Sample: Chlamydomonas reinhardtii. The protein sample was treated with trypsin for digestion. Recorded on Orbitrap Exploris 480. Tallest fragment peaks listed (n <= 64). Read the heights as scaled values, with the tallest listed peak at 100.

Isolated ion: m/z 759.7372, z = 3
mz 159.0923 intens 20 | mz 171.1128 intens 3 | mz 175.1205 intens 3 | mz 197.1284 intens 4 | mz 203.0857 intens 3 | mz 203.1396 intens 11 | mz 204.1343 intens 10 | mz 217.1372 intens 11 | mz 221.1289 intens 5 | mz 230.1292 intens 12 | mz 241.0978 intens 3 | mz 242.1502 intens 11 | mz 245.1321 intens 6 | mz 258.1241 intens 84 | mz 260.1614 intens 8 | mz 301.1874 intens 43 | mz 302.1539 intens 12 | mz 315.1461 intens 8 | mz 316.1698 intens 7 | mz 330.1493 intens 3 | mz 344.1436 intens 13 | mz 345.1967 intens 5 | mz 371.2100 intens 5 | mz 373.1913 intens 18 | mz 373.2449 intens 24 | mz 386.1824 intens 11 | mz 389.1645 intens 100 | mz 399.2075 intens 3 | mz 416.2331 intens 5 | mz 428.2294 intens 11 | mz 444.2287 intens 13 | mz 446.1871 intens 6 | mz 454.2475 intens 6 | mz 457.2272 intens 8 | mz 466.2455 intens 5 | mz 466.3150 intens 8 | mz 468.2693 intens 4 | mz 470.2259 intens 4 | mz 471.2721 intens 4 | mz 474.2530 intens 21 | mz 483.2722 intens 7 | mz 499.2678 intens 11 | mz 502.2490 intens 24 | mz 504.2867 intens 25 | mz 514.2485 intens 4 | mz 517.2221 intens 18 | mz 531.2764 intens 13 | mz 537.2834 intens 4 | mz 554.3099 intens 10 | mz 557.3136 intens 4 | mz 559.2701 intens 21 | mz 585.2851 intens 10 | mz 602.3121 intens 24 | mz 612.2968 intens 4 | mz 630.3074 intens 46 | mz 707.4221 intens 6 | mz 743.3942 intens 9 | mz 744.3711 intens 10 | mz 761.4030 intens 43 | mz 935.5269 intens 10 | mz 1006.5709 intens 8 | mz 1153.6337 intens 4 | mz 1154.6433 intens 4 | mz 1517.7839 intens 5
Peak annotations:
mz,ion
204.1343,y2
301.1874,y3
466.3150,b4
707.4221,b7
935.5269,b9
468.2693,b9^2+
1006.5709,b10
1153.6337,b11
242.1502,y5-H2O^2+
175.1205,b3-H2O^2+
1154.6433,b11 iso1
Interpretation: LRPVPSGLDAFTFDLM[Oxidation]SIPGK (90%)
Elemental formula: C104H165N25O30S
Bonds covered: 7 of 20
Protein match: Protoporphyrinogen oxidase (Ppx1, Q9T0P9)
Protein positions: 175-195
Species: Chlamydomonas reinhardtii
Precursor neutral mass: 2276.190 Da
Order not fixed by the main ion series: L1-V4, P5-G7, L8-D9, T12-I18, G20-K21